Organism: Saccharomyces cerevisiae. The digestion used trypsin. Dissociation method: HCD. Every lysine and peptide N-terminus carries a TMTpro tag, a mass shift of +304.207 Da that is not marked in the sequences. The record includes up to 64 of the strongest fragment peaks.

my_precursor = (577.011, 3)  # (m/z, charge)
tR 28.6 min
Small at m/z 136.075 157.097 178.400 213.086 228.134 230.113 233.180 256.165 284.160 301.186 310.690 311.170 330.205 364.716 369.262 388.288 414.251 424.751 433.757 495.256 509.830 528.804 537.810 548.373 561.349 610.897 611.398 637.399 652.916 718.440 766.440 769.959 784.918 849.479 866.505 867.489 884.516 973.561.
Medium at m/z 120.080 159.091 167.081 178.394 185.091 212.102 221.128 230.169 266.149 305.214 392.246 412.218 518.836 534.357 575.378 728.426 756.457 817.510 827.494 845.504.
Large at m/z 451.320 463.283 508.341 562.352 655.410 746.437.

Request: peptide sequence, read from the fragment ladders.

Precursor record: m/z 577.011 | charge 3+ | neutral mass 1728.011 Da.

Reading from the C-terminal end, the y series starts at water plus a proton (19.018):
y1 451.320: +432.302 = K(+304.21)
y2 508.341: +57.021 = G
y3 655.410: +147.069 = F
y4 756.457: +101.047 = T
y5 884.516: +128.059 = Q
Delta mass, final y ion to intact peptide (MH+): 844.50 = residues left unassigned

With a proton (1.007) as the starting point, the b ladder from the N-terminus reads:
b1 392.246: +391.239 = S with the terminal +304.21
b2 463.283: +71.037 = A
b3 562.352: +99.069 = V
b5 746.437: +184.085 = maybe P + S; order not shown
b6 845.504: +99.067 = V
b7 973.561: +128.057 = Q

These steps get as far as SAV{184.085}VQTFGK, leaving the gaps open.

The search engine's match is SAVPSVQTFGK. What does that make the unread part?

184.085 Da is PS, whose residues add up to 184.085.
Whole peptide: calculated 1728.007 Da, measured 1728.011.

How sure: 99%
Ions assigned:
451.320,y1
508.341,y2
655.410,y3
756.457,y4
884.516,y5
392.246,b1
463.283,b2
562.352,b3
746.437,b5
845.504,b6
973.561,b7
637.399,y3-H2O
866.505,y5-H2O
867.489,y5-NH3
433.757,y5-H2O++
728.426,b5-H2O
827.494,b6-H2O
534.357,a3
718.440,a5
817.510,a6
157.097,PS-CO internal
167.081,PS-H2O internal
185.091,PS internal
212.102,QT-H2O internal
228.134,VQ internal
230.113,QT internal
266.149,VPS-H2O internal
284.160,VPS internal
412.218,PSVQ internal
120.080,imm(F)
305.214,whole tag